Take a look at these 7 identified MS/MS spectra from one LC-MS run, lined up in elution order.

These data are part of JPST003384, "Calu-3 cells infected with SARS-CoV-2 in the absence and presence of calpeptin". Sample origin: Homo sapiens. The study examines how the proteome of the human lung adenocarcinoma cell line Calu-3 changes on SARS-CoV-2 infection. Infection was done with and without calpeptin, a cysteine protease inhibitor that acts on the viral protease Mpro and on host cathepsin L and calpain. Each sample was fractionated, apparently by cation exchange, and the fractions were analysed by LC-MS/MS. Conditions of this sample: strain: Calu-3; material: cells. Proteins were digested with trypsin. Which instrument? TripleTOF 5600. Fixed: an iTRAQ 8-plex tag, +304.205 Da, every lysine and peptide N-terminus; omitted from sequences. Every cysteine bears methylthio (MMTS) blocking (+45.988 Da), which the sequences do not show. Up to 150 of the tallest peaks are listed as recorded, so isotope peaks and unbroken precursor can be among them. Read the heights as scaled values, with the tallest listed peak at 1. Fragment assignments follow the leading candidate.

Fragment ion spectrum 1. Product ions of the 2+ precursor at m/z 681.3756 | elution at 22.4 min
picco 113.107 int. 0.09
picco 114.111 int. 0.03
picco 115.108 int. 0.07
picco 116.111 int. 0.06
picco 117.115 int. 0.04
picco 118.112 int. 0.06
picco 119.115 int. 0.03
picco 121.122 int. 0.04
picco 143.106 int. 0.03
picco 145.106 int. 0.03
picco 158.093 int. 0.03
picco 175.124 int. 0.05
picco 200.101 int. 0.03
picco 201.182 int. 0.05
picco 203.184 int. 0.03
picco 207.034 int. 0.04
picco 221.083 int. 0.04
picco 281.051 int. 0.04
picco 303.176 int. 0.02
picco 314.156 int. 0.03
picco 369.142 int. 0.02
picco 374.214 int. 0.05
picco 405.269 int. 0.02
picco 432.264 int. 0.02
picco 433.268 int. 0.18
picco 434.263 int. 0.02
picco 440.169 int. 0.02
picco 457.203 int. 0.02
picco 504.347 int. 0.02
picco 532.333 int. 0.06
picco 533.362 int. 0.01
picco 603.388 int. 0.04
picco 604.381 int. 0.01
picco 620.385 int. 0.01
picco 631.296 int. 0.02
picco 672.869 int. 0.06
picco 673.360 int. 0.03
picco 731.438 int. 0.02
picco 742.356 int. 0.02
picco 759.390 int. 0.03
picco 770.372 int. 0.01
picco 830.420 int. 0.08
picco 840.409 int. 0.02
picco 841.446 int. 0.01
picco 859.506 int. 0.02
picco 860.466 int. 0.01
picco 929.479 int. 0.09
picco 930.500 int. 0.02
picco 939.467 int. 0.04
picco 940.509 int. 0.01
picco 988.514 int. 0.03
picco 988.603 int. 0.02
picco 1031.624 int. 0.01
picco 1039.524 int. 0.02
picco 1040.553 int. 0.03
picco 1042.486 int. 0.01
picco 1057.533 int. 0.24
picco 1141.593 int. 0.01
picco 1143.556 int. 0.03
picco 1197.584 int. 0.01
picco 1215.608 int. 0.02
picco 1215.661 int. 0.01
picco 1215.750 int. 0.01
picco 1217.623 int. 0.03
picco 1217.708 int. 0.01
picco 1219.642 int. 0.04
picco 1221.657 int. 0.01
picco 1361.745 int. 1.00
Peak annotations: reporter ion = 113.107, reporter ion = 114.111, reporter ion = 115.108, reporter ion = 116.111, reporter ion = 117.115, reporter ion = 118.112, reporter ion = 119.115, reporter ion = 121.122, y1-NH3 = 158.093, y2 = 303.176, y3 = 374.214, a1 = 405.269, b1 = 433.268, internal AQQE = 457.203, a2 = 504.347, b2 = 532.333, b3 = 603.388, precursor-NH3 2+ = 672.869, b4 = 731.438, y6-NH3 = 742.356, y6 = 759.390, y7 = 830.420, b5 = 859.506, y8 = 929.479, precursor = 1361.745
Suggested sequence: QVAQQEAQR
Confidence in the match: very strong
Mods: only the fixed ones
Elemental formula: C49[13C]7H96N19[15N]O19
Share of listed intensity explained: 66%
Protein: Prohibitin-2 (PHB2, Q99623)

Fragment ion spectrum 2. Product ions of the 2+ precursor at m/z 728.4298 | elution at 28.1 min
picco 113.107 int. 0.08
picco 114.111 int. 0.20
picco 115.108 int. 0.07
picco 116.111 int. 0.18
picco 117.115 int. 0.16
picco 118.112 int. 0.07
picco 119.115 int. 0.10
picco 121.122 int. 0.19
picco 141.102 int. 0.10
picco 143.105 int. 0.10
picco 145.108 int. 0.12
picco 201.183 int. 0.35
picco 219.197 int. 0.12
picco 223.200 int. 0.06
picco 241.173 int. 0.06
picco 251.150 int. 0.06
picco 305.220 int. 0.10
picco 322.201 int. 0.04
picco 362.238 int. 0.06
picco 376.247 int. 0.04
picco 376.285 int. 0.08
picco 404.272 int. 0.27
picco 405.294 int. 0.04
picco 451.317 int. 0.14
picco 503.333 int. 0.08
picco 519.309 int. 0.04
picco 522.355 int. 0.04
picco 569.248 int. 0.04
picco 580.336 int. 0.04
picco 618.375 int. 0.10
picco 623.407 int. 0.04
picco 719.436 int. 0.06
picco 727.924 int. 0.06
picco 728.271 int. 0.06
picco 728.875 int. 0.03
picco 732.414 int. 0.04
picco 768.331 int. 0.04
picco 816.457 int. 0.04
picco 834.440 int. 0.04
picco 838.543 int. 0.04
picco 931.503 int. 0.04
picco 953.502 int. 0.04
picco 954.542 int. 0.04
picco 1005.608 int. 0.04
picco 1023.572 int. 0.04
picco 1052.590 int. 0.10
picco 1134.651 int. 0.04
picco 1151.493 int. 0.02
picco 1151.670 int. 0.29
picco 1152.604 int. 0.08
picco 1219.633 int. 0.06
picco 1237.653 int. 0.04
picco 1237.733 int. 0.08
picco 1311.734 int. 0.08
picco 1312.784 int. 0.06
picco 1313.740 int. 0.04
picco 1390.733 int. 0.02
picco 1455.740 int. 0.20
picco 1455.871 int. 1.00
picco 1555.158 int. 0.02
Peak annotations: reporter ion = 113.107, reporter ion = 114.111, reporter ion = 115.108, reporter ion = 116.111, reporter ion = 117.115, reporter ion = 118.112, reporter ion = 119.115, reporter ion = 121.122, a1 = 376.285, b1 = 404.272, y1 = 451.317, y2 = 522.355, b3 = 618.375, y3 = 623.407, precursor-H2O 2+ = 719.436, b4 = 732.414, y6 = 953.502, y7 = 1052.590
Suggested sequence: VVDNTTAK
Confidence in the match: strong
Mods: only the fixed ones
Elemental formula: C49[13C]14H110N16[15N]2O20
Share of listed intensity explained: 33%

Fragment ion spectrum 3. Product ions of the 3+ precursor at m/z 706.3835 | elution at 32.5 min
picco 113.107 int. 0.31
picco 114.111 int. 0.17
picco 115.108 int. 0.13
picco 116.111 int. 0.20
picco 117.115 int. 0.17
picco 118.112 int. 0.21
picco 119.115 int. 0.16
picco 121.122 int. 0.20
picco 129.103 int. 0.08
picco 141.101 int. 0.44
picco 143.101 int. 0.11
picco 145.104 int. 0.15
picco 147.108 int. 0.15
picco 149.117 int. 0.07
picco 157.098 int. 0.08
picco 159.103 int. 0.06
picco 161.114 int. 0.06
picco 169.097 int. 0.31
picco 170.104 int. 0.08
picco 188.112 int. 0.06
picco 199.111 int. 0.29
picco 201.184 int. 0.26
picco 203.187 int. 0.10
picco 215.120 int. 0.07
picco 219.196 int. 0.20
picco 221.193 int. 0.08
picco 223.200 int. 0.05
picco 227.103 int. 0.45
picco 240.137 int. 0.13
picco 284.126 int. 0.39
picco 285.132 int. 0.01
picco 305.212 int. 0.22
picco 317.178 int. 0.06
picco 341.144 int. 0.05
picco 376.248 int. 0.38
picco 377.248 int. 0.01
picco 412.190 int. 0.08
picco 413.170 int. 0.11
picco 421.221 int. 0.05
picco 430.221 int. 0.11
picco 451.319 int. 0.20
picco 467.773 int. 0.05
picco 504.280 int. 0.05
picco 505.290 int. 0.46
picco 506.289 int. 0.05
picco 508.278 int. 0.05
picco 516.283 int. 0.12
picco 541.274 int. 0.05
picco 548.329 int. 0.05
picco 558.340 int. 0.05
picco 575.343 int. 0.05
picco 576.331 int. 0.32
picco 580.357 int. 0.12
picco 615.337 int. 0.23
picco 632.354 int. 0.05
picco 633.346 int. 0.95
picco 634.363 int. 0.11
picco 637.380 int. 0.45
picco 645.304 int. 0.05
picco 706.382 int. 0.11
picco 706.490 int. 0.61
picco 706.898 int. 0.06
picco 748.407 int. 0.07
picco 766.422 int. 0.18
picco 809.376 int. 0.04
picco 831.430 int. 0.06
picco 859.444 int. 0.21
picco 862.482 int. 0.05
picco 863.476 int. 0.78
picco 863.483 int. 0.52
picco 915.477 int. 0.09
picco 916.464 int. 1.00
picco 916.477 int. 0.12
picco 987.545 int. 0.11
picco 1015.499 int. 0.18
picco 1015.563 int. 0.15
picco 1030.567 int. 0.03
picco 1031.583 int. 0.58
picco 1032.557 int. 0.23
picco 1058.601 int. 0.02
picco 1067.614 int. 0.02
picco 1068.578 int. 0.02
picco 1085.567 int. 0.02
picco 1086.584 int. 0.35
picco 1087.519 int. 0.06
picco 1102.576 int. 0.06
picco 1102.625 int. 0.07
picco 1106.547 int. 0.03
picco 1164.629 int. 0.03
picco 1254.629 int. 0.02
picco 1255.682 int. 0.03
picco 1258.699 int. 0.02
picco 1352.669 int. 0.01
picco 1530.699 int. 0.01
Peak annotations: reporter ion = 113.107, reporter ion = 114.111, reporter ion = 115.108, reporter ion = 116.111, reporter ion = 117.115, reporter ion = 118.112, reporter ion = 119.115, reporter ion = 121.122, internal GV-CO = 129.103, internal AP-CO = 141.101, internal GV = 157.098, internal AP = 169.097, internal PE = 227.103, whole tag = 305.212, internal GPEG = 341.144, b1 = 376.248, b1 M+1 = 377.248, y1 = 451.319, b2 = 505.290, b2 M+1 = 506.289, y7 2+ = 516.283, a3 = 548.329, b3 = 576.331, y2 = 580.357, b4-H2O = 615.337, b4 = 633.346, y3 = 637.380, precursor 3+ = 706.382, y4-H2O = 748.407, y4 = 766.422, b6 = 859.444, y5 = 863.476, b7 = 916.464, y7 = 1031.583, b9-H2O = 1068.578, y8-NH3 = 1085.567, b9 = 1086.584, y8 = 1102.625, y10 = 1258.699
Suggested sequence: AEAGPEGVAPAPEGEK
Confidence in the match: very strong
Mods: only the fixed ones
Elemental formula: C78[13C]14H149N23[15N]2O31
Share of listed intensity explained: 63%
Protein: Hypoxia up-regulated protein 1 (HYOU1, Q9Y4L1)

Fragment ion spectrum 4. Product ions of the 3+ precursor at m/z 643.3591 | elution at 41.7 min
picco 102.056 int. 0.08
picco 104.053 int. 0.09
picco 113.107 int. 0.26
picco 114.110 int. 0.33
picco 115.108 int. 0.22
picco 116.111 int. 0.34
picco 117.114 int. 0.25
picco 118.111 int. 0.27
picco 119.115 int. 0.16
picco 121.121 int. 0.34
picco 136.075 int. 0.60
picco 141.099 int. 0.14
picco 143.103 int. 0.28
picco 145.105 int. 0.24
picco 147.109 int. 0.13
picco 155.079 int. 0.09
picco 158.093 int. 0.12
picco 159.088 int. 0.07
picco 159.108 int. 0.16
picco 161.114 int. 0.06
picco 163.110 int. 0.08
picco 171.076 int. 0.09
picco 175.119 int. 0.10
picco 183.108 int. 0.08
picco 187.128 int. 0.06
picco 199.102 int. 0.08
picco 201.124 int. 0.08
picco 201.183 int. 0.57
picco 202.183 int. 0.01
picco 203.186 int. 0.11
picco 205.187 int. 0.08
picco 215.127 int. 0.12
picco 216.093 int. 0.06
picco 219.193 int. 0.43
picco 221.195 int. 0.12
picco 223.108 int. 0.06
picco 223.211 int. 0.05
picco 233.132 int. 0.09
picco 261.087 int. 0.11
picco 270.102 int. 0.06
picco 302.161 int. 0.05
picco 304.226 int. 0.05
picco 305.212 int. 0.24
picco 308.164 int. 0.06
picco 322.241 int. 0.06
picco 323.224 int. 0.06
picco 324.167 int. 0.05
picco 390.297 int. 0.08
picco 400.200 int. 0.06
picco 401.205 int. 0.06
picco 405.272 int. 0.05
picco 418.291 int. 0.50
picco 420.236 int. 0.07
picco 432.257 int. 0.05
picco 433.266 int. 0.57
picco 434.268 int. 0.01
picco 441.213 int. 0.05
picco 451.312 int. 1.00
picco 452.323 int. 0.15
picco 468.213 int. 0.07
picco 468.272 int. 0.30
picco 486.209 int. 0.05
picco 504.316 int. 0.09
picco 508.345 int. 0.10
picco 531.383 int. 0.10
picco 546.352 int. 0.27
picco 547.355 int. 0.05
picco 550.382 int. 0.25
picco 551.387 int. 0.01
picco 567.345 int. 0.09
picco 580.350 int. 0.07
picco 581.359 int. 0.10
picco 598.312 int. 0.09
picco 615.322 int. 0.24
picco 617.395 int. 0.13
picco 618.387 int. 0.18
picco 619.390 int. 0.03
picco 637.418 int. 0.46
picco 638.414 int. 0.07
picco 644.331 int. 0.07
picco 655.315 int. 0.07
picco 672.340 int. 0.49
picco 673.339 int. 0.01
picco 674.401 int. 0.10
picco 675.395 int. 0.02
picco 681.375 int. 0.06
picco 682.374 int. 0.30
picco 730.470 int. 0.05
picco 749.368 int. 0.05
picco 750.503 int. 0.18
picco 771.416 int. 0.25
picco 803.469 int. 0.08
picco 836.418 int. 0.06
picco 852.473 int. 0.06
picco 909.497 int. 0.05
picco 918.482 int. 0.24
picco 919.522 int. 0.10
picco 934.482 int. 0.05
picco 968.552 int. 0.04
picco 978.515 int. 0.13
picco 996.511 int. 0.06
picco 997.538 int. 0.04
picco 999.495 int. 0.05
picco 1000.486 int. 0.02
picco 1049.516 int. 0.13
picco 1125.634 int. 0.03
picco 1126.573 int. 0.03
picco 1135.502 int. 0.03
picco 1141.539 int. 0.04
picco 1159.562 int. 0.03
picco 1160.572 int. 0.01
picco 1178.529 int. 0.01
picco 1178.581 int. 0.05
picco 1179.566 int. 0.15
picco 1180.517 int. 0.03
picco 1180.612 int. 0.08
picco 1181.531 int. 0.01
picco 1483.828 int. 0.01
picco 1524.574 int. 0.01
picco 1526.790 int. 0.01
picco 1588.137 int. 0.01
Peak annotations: immonium E = 102.056, immonium M = 104.053, reporter ion = 113.107, reporter ion = 114.110, reporter ion = 115.108, reporter ion = 116.111, reporter ion = 117.114, reporter ion = 118.111, reporter ion = 119.115, reporter ion = 121.121, whole tag = 305.212, a1 = 405.272, b1 = 433.266, b1 M+1 = 434.268, y1 = 451.312, b2 = 546.352, b2 M+1 = 547.355, y2 = 550.382, y2 M+1 = 551.387, b3 = 617.395, y3 = 637.418, b4 = 674.401, y4 = 750.503, b5 = 803.469, b6 = 918.482, b7 = 1049.516, y7 = 1125.634, b8 = 1178.581
Suggested sequence: QLAGEDMEISVK
Confidence in the match: very strong
Mods: only the fixed ones
Elemental formula: C69[13C]14H142N20[15N]2O27S
Share of listed intensity explained: 39%
Protein: Calpain-1 catalytic subunit (CAPN1, P07384)

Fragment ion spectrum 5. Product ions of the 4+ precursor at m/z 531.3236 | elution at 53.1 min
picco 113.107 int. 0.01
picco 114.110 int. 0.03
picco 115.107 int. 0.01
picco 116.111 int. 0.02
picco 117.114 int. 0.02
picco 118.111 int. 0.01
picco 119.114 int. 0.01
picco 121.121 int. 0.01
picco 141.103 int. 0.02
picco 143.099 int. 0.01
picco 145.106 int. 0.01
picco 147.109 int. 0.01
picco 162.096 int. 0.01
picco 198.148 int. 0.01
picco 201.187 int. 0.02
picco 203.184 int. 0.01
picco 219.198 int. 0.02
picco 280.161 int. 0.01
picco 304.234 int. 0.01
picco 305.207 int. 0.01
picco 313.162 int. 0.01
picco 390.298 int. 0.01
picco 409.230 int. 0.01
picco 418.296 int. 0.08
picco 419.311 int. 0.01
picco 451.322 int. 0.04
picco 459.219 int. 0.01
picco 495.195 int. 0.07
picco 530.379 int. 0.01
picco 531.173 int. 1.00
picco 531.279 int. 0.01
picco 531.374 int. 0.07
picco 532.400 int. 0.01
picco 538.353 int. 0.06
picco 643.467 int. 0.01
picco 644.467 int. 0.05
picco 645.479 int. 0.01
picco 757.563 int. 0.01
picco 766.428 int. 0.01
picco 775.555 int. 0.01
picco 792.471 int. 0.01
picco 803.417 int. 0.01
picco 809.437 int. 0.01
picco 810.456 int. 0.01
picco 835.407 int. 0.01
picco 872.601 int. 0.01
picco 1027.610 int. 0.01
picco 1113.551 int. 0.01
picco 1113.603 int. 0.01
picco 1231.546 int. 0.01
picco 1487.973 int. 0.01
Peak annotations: reporter ion = 113.107, reporter ion = 114.110, reporter ion = 115.107, reporter ion = 116.111, reporter ion = 117.114, reporter ion = 118.111, reporter ion = 119.114, reporter ion = 121.121, a1 = 390.298, b1 = 418.296, y1 = 451.322, y2 = 538.353, b3 = 644.467, b4 = 757.563
Suggested sequence: LLLINNAGSLGDVSK
Confidence in the match: strong
Mods: only the fixed ones
Elemental formula: C80[13C]14H164N24[15N]2O28
Share of listed intensity explained: 21%
Protein: Sepiapterin reductase (SPR, P35270)

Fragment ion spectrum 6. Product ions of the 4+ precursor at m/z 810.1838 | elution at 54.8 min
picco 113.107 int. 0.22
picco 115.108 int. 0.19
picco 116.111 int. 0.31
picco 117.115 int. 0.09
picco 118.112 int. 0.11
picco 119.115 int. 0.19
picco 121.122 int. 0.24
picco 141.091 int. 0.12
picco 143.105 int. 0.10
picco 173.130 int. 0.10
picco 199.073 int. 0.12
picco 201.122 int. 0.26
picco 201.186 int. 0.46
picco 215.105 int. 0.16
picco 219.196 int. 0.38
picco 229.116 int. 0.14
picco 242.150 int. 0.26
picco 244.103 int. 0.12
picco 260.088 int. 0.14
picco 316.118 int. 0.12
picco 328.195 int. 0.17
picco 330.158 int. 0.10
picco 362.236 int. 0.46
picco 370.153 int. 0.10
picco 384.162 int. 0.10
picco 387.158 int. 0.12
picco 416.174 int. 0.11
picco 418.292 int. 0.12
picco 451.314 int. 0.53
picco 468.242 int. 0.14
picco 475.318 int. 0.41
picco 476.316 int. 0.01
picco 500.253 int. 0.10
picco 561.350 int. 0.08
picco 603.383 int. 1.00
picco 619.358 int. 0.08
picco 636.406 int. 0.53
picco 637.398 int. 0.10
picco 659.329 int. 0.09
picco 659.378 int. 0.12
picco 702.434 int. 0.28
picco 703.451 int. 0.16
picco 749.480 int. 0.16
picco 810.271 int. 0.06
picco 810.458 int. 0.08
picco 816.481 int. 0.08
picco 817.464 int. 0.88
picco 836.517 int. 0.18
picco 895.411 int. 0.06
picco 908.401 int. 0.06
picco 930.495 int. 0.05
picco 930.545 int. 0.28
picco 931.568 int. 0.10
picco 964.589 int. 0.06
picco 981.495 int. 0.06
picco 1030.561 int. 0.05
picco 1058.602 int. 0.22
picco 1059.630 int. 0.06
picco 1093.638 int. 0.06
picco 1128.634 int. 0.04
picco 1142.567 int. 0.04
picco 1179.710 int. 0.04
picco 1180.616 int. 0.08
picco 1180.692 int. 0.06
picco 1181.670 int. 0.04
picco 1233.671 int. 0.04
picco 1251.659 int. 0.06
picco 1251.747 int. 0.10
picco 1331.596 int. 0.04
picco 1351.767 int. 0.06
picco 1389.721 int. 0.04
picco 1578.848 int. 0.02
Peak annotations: reporter ion = 113.107, reporter ion = 115.108, reporter ion = 116.111, reporter ion = 117.115, reporter ion = 118.112, reporter ion = 119.115, reporter ion = 121.122, internal SL-CO = 173.130, internal SL = 201.122, internal DL = 229.116, internal LQ = 242.150, internal SDG = 260.088, b1 = 362.236, internal ASEQ = 416.174, y1 = 451.314, b2 = 475.318, b3 = 603.383, y3-NH3 = 619.358, y3 = 636.406, b4 = 702.434, y4 = 749.480, b5 = 817.464, y5 = 836.517, b6 = 930.545, y6 = 964.589, b7 = 1058.602, b8-NH3 = 1128.634, y9-H2O = 1233.671, y9 = 1251.659, y12 = 1578.848
Suggested sequence: GLQVDLQSDGAAAEDIVASEQSLGQK
Confidence in the match: very strong
Mods: only the fixed ones
Elemental formula: C123[13C]14H229N37[15N]2O50
Share of listed intensity explained: 64%
Protein: DNA replication licensing factor MCM4 (MCM4, P33991)

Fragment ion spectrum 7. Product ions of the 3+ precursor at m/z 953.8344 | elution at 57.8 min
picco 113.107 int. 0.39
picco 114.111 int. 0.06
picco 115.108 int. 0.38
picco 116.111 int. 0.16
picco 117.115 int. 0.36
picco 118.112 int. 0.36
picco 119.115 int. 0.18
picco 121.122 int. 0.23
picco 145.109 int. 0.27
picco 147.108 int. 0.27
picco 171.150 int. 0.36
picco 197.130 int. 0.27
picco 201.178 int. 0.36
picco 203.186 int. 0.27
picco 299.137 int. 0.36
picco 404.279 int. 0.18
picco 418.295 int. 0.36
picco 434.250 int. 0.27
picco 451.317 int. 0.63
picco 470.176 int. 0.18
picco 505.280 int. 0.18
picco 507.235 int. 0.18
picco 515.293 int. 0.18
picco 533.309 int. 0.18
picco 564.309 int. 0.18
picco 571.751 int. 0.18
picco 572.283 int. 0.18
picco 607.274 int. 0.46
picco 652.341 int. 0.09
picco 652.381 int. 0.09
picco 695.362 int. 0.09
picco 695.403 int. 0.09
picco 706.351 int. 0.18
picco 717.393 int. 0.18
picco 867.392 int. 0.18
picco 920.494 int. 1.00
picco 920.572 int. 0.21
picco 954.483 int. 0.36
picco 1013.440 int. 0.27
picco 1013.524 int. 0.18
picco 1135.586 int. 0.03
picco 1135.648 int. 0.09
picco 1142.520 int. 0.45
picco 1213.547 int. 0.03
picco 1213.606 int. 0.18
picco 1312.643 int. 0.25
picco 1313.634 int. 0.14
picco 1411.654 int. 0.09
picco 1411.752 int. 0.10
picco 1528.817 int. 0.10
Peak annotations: reporter ion = 113.107, reporter ion = 114.111, reporter ion = 115.108, reporter ion = 116.111, reporter ion = 117.115, reporter ion = 118.112, reporter ion = 119.115, reporter ion = 121.122, b1 = 418.295, y1 = 451.317, y5 = 920.494, b7 = 1142.520, b8 = 1213.547, b9 = 1312.643
Suggested sequence: INNACFEAVVVTNTIPQEDK
Confidence in the match: strong
Mods: only the fixed ones
Elemental formula: C110[13C]14H203N31[15N]2O39S2
Share of listed intensity explained: 40%
Protein: Ribose-phosphate pyrophosphokinase 1 (PRPS1, P60891)